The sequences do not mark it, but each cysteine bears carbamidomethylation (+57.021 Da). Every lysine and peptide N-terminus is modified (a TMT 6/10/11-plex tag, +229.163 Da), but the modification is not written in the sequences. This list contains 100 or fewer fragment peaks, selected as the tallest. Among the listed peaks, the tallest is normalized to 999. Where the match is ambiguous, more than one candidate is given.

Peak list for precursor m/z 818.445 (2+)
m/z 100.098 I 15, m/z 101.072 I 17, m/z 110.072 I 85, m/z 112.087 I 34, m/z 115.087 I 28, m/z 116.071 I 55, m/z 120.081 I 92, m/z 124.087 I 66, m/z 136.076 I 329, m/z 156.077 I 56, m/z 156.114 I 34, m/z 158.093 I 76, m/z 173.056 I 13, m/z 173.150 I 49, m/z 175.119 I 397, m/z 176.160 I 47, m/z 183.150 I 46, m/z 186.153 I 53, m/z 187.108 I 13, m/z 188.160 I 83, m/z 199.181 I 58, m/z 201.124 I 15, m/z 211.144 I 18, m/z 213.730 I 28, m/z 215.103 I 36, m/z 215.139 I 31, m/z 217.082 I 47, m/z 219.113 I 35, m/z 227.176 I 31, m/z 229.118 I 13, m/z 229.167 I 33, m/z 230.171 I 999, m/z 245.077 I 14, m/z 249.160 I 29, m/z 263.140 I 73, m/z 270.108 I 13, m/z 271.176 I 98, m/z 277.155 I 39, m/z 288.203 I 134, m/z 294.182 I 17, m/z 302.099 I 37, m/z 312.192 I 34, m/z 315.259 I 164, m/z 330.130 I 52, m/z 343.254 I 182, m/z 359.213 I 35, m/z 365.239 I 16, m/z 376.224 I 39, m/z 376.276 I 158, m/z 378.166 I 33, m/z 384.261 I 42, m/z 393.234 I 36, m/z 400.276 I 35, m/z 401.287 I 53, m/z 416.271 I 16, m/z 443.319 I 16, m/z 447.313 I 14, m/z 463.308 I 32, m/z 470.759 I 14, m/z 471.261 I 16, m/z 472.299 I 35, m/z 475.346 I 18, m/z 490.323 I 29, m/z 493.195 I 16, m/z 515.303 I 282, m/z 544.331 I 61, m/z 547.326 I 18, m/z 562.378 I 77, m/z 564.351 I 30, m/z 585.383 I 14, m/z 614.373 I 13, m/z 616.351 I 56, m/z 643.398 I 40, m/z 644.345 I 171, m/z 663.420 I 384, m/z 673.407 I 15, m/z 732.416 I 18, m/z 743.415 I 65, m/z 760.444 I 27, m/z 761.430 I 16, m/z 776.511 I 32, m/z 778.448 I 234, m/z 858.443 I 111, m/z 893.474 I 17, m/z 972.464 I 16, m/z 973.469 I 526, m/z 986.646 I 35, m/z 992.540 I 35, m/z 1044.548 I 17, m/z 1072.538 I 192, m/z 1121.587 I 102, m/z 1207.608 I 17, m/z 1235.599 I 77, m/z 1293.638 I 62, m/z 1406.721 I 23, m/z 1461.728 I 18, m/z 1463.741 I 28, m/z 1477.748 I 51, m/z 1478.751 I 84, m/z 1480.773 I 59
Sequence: LGDEVDDVYLIR
Conf.: 0.99
Chemical formula: C70[13C]4H119N16[15N]O24 | From protein: G-rich sequence factor 1 (Grsf1, Q8C5Q4) | Position in protein: 141-152 | Species: Mus musculus | Stretches of unproven order: none
Labelled peaks: 175.119 = y_1+, 288.203 = y_2+, 401.287 = y_3+, 564.351 = y_4+, 663.420 = y_5+, 778.448 = y_6+, 893.474 = y_7+, 992.540 = y_8+, 1121.587 = y_9+, 1293.638 = y_11+, 343.254 = b_1+, 400.276 = b_2+, 515.303 = b_3+, 644.345 = b_4+, 743.415 = b_5+, 858.443 = b_6+, 973.469 = b_7+, 1072.538 = b_8+, 1235.599 = b_9+, 158.093 = y_1-NH3+, 271.176 = y_2-NH3+, 384.261 = y_3-NH3+, 547.326 = y_4-NH3+, 315.259 = a_1+, 616.351 = a_4+, 1044.548 = a_8+, 1207.608 = a_9+, 173.056 = internal-GD, 187.108 = internal-VD-CO, 199.181 = internal-LI-CO, 201.124 = internal-EV-CO, 215.103 = internal-VD, 217.082 = internal-DE-CO, 227.176 = internal-LI, 229.118 = internal-EV, 245.077 = internal-DE, 249.160 = internal-YL-CO, 263.140 = internal-VY, 277.155 = internal-YL, 302.099 = internal-GDE, 330.130 = internal-VDD, 376.224 = internal-VYL, 378.166 = internal-DVY, 493.195 = internal-DDVY, 112.087 = immonium R-NH3, 136.076 = immonium Y, 230.171 = tag ion

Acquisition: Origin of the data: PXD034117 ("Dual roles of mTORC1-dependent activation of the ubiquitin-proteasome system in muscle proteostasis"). In terms of species, the sample is from Mus musculus. Sample details: material: skeletal muscle. Proteins were subjected to digestion with trypsin. These spectra were measured on Q Exactive HF.